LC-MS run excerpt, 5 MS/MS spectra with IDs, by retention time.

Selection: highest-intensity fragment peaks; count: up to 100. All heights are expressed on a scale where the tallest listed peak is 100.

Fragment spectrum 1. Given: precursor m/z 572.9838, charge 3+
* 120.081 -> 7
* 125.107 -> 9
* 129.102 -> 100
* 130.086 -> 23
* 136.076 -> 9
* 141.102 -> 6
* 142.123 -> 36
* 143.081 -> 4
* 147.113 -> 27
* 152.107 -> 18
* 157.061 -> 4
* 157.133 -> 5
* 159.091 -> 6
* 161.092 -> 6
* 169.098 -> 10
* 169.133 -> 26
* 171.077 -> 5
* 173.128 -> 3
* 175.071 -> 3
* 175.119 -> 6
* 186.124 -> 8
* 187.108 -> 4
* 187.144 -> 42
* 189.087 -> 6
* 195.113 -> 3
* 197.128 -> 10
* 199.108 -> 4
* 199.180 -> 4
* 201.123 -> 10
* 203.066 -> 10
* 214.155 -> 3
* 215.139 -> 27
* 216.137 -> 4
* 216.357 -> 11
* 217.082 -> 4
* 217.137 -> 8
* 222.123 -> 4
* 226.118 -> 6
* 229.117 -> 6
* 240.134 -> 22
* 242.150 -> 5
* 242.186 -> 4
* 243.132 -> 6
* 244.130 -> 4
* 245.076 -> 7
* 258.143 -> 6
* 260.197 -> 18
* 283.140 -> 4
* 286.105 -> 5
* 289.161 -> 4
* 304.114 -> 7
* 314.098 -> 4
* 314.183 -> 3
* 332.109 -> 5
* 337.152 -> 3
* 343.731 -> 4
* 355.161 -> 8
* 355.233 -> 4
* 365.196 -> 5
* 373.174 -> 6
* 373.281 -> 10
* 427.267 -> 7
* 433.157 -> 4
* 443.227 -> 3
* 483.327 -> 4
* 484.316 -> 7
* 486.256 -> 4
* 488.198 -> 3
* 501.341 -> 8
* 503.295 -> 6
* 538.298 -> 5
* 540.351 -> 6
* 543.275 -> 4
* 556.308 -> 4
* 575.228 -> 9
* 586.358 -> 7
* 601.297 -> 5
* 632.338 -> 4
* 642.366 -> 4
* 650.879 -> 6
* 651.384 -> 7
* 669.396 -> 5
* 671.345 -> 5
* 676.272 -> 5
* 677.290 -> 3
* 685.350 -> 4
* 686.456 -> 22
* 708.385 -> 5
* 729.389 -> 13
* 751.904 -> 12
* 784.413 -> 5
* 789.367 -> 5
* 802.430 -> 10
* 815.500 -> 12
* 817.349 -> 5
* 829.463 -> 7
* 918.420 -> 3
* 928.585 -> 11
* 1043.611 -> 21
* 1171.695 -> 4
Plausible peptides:
1. LTSDEKDLEGKQLLK - 0.99
Precursor mass error: -0.6 ppm
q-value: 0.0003
Precursor neutral mass: 1715.930 Da
Peak identities: 129.102 (y1-H2O), 187.144 (y3^2), 147.113 (y1), 215.139 (b2), 130.086 (y1-NH3), 686.456 (y6), 1043.611 (y9), 260.197 (y2), 729.389 (b13^2), 751.904 (y13^2), 815.500 (y7), 928.585 (y8), 197.128 (b2-H2O), 373.281 (y3), 802.430 (y14^2), 501.341 (y4), 355.161 (internal DEK-H2O), 427.267 (internal GKQL), 651.384 (y11^2 isotope), 484.316 (y4-NH3), 586.358 (y10^2), 304.114 (internal TSD), 650.879 (y11^2), 373.174 (internal DEK), 332.109 (internal SDE), 789.367 (b7), 286.105 (internal TSD-H2O), 708.385 (y12^2), 433.157 (internal TSDE), 483.327 (y4-H2O), 642.366 (y11-NH3^2), 242.186 (y2-H2O), 343.731 (y6^2), 486.256 (internal EKDL), 1171.695 (y10), 355.233 (internal QLL), 314.098 (internal SDE-H2O), 443.227 (internal EGKQ), 488.198 (internal DEKD), 314.183 (internal GKQ)

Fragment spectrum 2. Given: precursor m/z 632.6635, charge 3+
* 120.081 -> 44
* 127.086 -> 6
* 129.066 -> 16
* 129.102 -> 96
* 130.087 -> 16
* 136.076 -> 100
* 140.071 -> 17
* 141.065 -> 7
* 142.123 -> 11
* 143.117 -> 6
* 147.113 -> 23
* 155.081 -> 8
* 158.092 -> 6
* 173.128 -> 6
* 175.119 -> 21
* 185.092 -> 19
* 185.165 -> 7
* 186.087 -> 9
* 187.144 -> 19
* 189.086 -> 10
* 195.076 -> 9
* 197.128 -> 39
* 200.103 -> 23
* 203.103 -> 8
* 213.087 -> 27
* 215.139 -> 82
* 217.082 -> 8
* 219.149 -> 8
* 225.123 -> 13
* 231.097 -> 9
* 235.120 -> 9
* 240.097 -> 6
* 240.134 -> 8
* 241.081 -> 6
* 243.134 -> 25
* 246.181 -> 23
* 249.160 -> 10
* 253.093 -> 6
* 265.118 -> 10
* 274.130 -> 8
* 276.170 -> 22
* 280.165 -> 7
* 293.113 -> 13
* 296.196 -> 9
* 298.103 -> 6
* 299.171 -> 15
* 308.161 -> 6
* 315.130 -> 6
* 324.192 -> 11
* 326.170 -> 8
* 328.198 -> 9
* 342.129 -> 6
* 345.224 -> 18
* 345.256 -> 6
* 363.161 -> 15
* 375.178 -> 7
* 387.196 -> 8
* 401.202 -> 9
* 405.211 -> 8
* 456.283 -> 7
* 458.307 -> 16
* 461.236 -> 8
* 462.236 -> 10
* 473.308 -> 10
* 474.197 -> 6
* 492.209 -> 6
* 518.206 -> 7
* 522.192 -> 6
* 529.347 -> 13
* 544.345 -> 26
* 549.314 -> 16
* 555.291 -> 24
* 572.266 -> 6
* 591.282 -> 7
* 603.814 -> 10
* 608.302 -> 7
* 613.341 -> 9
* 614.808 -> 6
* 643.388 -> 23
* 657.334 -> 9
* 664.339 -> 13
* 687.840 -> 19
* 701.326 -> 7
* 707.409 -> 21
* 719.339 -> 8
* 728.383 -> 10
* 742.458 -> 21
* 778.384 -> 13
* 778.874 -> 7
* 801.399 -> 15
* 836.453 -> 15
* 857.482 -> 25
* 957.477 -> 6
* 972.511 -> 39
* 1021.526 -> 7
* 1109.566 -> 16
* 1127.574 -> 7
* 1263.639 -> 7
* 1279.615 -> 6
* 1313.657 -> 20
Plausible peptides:
1. ELVFKEEGQEYAQVVK - 0.99
Precursor mass error: +0.5 ppm
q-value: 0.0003
Precursor neutral mass: 1894.969 Da
Peak identities: 136.076 (imm Y), 129.102 (y1-H2O), 215.139 (a2), 120.081 (imm F), 544.345 (y5), 243.134 (b2), 147.113 (y1), 246.181 (y2), 707.409 (y6), 130.087 (y1-NH3), 836.453 (y7), 299.171 (internal AQV), 225.123 (b2-H2O), 324.192 (b3-H2O), 473.308 (y4), 462.236 (internal YAQV), 405.211 (internal FKE), 1021.526 (y9), 456.283 (y4-NH3), 173.128 (y3^2), 315.130 (internal EGQ), 1279.615 (y11), 492.209 (internal QEYA)

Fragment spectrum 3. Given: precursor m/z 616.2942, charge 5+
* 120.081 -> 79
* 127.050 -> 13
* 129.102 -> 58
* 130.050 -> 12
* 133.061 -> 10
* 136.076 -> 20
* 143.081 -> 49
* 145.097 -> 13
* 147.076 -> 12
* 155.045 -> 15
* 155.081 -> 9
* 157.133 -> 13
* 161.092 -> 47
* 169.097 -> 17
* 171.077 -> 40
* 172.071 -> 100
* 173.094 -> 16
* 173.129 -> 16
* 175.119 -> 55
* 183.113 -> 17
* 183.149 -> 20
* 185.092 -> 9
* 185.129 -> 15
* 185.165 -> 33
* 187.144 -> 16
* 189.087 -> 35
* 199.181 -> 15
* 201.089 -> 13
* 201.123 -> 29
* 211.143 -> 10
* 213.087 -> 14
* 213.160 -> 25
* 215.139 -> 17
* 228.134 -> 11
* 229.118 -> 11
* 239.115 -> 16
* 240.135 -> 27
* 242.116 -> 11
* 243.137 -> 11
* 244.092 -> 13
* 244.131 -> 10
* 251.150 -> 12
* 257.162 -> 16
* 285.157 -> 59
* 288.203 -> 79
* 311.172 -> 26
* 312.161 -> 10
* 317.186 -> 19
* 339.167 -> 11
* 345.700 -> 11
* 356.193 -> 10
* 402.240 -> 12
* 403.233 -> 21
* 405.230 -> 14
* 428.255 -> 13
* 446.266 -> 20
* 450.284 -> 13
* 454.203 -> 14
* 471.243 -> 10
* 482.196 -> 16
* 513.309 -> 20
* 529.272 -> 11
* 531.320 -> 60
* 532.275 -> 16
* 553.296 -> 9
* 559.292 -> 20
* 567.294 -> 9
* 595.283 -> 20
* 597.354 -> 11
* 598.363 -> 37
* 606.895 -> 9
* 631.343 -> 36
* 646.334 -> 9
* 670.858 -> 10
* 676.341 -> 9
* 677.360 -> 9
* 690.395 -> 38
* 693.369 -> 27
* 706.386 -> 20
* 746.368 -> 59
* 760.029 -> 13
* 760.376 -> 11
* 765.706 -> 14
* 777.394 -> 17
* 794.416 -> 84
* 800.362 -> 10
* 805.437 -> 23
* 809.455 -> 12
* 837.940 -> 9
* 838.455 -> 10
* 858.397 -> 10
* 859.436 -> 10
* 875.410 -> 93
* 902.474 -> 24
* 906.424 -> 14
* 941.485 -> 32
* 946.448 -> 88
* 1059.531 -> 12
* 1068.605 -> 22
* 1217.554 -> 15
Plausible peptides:
1. STAGDTHLGGEDFDNRLVNHFTNEFKR - 0.90
Precursor mass error: -1.3 ppm
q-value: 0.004
Precursor neutral mass: 3076.435 Da
Peak identities: 794.416 (y6), 120.081 (imm F), 175.119 (y1), 161.092 (a2), 171.077 (b2-H2O), 189.087 (b2), 941.485 (y7), 693.369 (y5), 777.394 (y6-NH3), 765.706 (y19^3), 450.284 (y3), 244.092 (internal AGD), 242.116 (b3-H2O), 228.134 (internal LGG), 471.243 (y7^2), 837.940 (y13^2), 646.334 (y10^2), 676.341 (y5-NH3)

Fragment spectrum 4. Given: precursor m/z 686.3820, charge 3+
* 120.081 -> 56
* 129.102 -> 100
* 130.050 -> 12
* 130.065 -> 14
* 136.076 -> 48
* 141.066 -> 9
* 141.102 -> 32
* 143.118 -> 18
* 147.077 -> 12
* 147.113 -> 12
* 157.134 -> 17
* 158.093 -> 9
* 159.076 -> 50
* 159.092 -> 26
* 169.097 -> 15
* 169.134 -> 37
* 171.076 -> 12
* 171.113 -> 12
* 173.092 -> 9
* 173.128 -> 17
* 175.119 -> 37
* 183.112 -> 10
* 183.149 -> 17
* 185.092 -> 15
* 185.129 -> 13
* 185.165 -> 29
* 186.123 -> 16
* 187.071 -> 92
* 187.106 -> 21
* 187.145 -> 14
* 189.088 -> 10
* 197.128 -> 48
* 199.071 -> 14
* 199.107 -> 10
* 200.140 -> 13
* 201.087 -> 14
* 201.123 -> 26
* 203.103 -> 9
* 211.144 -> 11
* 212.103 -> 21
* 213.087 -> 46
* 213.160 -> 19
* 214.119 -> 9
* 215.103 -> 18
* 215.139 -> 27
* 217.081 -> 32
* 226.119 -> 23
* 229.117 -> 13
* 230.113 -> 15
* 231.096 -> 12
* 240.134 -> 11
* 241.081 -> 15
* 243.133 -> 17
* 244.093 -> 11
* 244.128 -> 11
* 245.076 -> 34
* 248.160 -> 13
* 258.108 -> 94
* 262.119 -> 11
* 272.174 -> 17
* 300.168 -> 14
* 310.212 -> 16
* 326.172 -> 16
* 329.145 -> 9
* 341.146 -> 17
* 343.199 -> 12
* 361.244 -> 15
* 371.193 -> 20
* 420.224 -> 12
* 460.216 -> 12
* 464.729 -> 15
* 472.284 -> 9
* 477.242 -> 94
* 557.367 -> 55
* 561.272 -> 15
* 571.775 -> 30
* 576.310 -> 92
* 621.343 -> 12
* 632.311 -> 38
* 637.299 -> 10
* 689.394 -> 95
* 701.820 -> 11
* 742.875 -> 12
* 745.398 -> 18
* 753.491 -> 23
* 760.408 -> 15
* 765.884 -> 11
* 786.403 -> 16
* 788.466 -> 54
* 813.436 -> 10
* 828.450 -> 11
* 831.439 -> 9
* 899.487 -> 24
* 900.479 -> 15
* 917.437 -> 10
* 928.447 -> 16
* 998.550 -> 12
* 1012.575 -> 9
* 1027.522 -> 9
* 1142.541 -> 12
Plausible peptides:
1. DAALAKDKVDEIVLVGGSTR - 0.99
Precursor mass error: +3.8 ppm
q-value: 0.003
Precursor neutral mass: 2056.124 Da
Peak identities: 689.394 (y7), 258.108 (b3), 477.242 (y5), 187.071 (b2), 576.310 (y6), 788.466 (y8), 159.076 (a2), 175.119 (y1), 371.193 (b4), 230.113 (a3), 420.224 (y4), 343.199 (a4), 460.216 (y5-NH3), 158.093 (y1-NH3), 1012.575 (y10-H2O), 214.119 (internal VGG)

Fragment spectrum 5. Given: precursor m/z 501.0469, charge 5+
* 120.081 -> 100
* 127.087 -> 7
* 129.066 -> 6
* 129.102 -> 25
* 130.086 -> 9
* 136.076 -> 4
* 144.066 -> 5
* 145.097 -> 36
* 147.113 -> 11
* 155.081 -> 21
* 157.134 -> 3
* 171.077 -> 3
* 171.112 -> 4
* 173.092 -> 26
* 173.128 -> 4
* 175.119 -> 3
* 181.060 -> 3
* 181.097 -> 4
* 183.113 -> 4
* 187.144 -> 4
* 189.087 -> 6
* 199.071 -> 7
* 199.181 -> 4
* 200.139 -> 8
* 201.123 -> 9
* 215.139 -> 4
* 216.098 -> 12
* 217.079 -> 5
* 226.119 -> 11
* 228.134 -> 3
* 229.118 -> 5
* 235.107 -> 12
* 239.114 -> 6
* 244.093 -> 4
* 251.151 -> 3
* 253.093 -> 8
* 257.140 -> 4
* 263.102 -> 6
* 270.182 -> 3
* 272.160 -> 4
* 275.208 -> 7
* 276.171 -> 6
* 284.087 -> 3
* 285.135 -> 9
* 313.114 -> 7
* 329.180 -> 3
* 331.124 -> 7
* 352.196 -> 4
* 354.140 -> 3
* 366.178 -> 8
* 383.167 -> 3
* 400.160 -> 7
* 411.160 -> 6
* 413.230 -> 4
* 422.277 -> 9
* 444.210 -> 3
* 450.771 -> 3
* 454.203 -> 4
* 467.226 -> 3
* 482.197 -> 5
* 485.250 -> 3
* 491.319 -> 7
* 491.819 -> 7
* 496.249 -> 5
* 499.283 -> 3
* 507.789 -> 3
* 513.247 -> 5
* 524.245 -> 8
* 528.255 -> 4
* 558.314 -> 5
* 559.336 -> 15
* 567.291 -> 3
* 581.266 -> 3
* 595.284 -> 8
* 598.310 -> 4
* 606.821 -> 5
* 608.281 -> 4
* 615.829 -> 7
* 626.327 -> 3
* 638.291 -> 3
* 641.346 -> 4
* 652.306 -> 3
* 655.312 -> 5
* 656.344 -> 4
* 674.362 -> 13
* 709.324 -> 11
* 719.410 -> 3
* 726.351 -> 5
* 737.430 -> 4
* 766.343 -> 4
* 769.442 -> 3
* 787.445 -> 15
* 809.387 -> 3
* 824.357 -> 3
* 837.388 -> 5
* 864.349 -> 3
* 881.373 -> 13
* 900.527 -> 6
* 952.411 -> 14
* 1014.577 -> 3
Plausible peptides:
1. ATAGDTHLGGQDFDTNLLDHFKK - 0.99
Precursor mass error: -0.1 ppm
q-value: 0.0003
Precursor neutral mass: 2500.198 Da
Peak identities: 120.081 (imm F), 145.097 (a2), 173.092 (b2), 129.102 (y1-H2O), 155.081 (b2-H2O), 787.445 (y6), 559.336 (y4), 674.362 (y5), 216.098 (internal TN), 235.107 (internal DF-CO), 226.119 (b3-H2O), 147.113 (y1), 201.123 (internal LD-CO), 130.086 (y1-NH3), 285.135 (internal HF), 422.277 (y3), 200.139 (internal NL-CO), 253.093 (internal DH), 366.178 (internal LDH), 400.160 (internal DHF), 331.124 (internal DTN), 615.829 (y10^2), 275.208 (y2), 313.114 (internal DTN-H2O), 129.066 (internal AG), 263.102 (internal DF), 900.527 (y7), 239.114 (internal TH), 276.171 (internal FK), 411.160 (internal GDTH), 558.314 (y9^2), 513.247 (internal LDHF), 606.821 (y10-H2O^2), 229.118 (internal LD), 171.112 (internal LG), 257.140 (internal HF-CO), 528.255 (internal DHFK), 413.230 (internal HFK), 244.093 (internal QD), 352.196 (internal THL), 228.134 (internal NL), 444.210 (internal DTNL), 507.789 (y8^2), 1014.577 (y8), 450.771 (y7^2), 251.151 (internal HL), 329.180 (internal TNL), 354.140 (internal DTH), 769.442 (y6-H2O), 467.226 (internal DTHL)

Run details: The sample: organism: Alternaria alternata; material: resting conidia. Proteolysis: trypsin. Mass spectrometer used: Q Exactive.